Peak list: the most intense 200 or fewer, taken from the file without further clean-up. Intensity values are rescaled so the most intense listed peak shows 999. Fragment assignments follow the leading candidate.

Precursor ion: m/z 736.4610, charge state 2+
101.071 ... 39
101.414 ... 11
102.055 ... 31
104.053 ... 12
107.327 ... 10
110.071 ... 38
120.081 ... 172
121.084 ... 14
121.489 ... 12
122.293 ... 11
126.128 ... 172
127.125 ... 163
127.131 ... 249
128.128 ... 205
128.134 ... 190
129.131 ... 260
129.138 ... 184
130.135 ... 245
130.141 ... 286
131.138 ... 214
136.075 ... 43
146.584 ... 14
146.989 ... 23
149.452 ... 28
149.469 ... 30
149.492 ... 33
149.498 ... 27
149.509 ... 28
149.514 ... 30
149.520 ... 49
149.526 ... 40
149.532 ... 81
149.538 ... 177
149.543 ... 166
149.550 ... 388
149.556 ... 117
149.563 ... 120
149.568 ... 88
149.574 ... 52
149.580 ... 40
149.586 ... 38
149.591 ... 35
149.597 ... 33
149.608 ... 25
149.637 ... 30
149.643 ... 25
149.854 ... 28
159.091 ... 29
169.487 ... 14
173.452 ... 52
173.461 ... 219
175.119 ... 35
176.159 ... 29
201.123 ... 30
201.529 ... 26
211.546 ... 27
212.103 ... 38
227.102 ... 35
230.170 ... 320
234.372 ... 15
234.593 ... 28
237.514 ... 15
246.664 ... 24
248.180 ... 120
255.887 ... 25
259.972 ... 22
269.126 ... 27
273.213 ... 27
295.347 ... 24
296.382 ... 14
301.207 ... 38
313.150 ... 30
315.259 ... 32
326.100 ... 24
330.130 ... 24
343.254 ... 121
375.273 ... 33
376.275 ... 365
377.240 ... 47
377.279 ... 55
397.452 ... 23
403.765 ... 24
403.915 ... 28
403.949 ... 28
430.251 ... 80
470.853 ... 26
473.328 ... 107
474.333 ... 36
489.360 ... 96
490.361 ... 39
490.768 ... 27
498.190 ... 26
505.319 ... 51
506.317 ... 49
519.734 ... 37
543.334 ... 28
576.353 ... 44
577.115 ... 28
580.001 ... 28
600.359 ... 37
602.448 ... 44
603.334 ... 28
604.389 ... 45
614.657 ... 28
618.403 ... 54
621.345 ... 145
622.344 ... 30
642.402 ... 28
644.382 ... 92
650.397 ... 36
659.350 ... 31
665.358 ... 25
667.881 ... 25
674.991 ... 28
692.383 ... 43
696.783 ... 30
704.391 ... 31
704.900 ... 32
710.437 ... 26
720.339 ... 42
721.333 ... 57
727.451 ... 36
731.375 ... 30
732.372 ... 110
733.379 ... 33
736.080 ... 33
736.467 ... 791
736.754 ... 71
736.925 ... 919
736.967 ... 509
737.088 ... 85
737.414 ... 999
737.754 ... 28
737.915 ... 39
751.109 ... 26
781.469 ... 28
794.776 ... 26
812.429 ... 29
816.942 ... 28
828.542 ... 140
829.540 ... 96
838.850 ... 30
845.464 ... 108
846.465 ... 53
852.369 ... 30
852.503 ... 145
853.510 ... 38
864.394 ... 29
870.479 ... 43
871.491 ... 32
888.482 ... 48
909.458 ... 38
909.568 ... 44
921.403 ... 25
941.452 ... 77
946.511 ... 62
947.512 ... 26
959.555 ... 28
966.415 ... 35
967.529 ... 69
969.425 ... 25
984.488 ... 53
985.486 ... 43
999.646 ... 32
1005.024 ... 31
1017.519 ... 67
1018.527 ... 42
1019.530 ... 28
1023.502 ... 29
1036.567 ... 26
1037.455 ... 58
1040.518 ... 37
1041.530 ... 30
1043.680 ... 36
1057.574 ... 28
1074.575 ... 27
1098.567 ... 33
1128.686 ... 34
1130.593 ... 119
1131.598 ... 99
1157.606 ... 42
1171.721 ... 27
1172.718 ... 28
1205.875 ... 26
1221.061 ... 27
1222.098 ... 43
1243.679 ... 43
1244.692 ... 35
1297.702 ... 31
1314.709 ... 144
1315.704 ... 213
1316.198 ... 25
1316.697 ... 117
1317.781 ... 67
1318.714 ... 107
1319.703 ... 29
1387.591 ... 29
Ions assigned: imm(E) = 102.055, reporter = 126.128, reporter = 127.125, reporter = 127.131, reporter = 128.128, reporter = 128.134, reporter = 129.131, reporter = 129.138, reporter = 130.135, reporter = 130.141, reporter = 131.138, intact tag = 230.170, a1 = 273.213, b1 = 301.207, y1 = 376.275, y1 iso1 = 377.279, b2 = 430.251, y2 = 489.360, y2 iso1 = 490.361, b3 = 543.334, y3 = 602.448, b4 = 644.382, parent-H2O^2 = 727.451, y5 = 828.542, y5 iso1 = 829.540, b6 = 870.479, y8 = 1171.721, y8 iso1 = 1172.718
Possible identities:
* (tmt)-AELTPELLK(tmt) (90%)
Modifications: a TMT 6/10/11-plex tag on the N-terminus and a TMT 6/10/11-plex tag on K9 | Chemical formula: C62[13C]8H120N12[15N]2O19

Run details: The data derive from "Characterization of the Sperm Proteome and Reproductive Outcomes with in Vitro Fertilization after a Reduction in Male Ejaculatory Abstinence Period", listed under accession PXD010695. Material from Homo sapiens was analysed. Experimental condition: material: sperm from semen; clinical group: normal. The sample was digested using trypsin. Instrument: Orbitrap Fusion (fragmentation by HCD).